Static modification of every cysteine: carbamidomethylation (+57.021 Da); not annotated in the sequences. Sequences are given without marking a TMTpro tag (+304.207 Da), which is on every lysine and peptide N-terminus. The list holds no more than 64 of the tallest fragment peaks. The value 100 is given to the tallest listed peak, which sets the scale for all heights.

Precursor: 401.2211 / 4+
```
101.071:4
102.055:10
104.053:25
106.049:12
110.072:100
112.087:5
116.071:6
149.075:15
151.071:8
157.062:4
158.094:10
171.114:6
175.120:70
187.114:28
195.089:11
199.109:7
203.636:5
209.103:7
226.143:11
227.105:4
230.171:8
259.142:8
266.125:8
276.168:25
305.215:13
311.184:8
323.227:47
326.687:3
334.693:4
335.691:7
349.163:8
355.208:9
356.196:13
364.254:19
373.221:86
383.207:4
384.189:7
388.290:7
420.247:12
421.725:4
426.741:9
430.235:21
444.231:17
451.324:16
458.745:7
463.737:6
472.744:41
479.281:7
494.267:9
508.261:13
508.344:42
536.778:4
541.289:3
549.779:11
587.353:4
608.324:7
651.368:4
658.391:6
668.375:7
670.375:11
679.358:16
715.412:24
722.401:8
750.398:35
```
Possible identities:
1. SSEAAHGATLPTR, 99%
Calculated monoisotopic mass: 1600.8494 Da; Explained intensity: 66%; Bonds covered: 10 of 12; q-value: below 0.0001; Protein: Spectrin beta chain (Sptbn2, Q68FG2); Neutral mass: 1600.855 Da
Fragment ions: 110.072 imm H, 373.221 y3, 175.120 y1, 472.744 b7^2, 750.398 b5, 187.114 y3^2, 276.168 y2, 715.412 y7, 364.254 a1, 444.231 b6^2, 679.358 b4, 305.215 cleaved tag, 356.196 y3-NH3, 508.261 b8^2, 195.089 int. HG, 549.779 b9-H2O^2, 102.055 imm E, 158.094 y1-NH3, 426.741 y8^2, 355.208 y3-H2O, 722.401 a5, 266.125 int. AHG, 259.142 y2-NH3, 608.324 b3, 479.281 b2, 199.109 int. PT, 209.103 int. AH, 463.737 b7-H2O^2, 658.391 y6, 171.114 int. PT-CO, 112.087 imm R-NH3, 587.353 y5, 651.368 a4

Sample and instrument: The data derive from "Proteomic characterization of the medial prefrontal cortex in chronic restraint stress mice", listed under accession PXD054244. Species of origin: Mus musculus. Conditions of this sample: material: medial prefrontal cortex. The proteins were cleaved with trypsin. MS used: Orbitrap Fusion Lumos.